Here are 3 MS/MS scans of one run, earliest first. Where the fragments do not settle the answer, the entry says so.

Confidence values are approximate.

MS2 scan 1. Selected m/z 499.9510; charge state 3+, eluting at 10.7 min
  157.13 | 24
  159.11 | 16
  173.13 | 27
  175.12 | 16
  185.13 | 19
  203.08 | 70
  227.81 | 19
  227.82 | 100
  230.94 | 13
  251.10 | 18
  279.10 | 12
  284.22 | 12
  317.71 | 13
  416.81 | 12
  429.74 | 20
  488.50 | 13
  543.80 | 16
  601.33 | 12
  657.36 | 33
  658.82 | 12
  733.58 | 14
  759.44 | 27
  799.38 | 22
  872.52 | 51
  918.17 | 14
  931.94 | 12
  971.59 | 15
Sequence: ALLNIDSLPRETR
Confidence: 80%
Other candidates: -
Ion assignments:
* 157.13 = a2
* 175.12 = y1
* 185.13 = b2
* 429.74 = y7++
* 543.80 = y9++
* 657.36 = y11++

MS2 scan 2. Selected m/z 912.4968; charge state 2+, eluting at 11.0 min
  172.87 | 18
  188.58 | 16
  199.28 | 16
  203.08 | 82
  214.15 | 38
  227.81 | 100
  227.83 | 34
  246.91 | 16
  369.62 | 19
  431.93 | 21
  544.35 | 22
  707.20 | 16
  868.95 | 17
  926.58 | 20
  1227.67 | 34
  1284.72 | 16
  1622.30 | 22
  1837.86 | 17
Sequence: QIVANAGDEPSVVINAVK
Confidence: 60%
Other candidates: -
Ion assignments:
* 214.15 = a2
* 544.35 = y5
* 926.58 = y9
* 1227.67 = y12

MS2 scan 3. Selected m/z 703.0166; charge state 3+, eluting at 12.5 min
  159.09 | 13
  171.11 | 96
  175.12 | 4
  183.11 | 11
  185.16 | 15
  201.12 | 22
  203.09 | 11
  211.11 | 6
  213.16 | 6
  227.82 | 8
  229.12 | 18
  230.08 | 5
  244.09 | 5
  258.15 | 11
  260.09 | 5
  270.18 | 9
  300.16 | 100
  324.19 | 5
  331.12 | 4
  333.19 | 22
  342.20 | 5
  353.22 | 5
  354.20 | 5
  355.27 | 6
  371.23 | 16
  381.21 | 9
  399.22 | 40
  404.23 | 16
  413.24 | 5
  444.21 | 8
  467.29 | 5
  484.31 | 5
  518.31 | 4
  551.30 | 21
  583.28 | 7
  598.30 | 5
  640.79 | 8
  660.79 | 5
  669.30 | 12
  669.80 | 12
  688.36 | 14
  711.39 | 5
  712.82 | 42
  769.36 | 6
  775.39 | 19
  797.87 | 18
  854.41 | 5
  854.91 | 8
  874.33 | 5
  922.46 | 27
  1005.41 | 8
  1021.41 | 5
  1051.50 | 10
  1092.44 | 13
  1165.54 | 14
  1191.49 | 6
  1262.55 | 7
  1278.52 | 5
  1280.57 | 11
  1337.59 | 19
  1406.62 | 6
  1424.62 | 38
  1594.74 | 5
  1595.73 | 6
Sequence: GIEVIGISGDNEFSHFAWK with an M+1 precursor
Confidence: 90%
Other candidates: -
Chemical formula: C97H140N24O29
Ion assignments:
* 159.09 = immonium W
* 171.11 = b2
* 183.11 = internal-IS-H2O
* 185.16 = internal-VI-CO
* 201.12 = internal-IS
* 211.11 = internal-EV-H2O
* 213.16 = internal-VI
* 229.12 = internal-EV
* 230.08 = internal-DN
* 244.09 = internal-NE
* 258.15 = internal-GIS
* 260.09 = internal-SGD
* 270.18 = internal-VIG
* 300.16 = b3
* 324.19 = internal-IEV-H2O
* 333.19 = y2
* 342.20 = internal-IEV
* 371.23 = a4
* 381.21 = b4-H2O
* 399.22 = b4
* 404.23 = y3
* 551.30 = y4
* 583.28 = y9++
* 640.79 = y10++
* 660.79 = y11-NH3++
* 669.30 = y11++
* 669.80 = y11++ isotope
* 688.36 = y5
* 712.82 = y12++
* 769.36 = y13++
* 775.39 = y6
* 797.87 = y14++
* 854.41 = y15++
* 854.91 = y15++ isotope
* 922.46 = y7
* 1051.50 = y8
* 1165.54 = y9
* 1262.55 = y10-H2O
* 1280.57 = y10
* 1337.59 = y11
* 1406.62 = y12-H2O
* 1424.62 = y12
* 1594.74 = y14
* 1595.73 = y14 isotope

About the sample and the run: The digesting enzyme was trypsin. Measurements were performed with Orbitrap Exploris 240 as the instrument.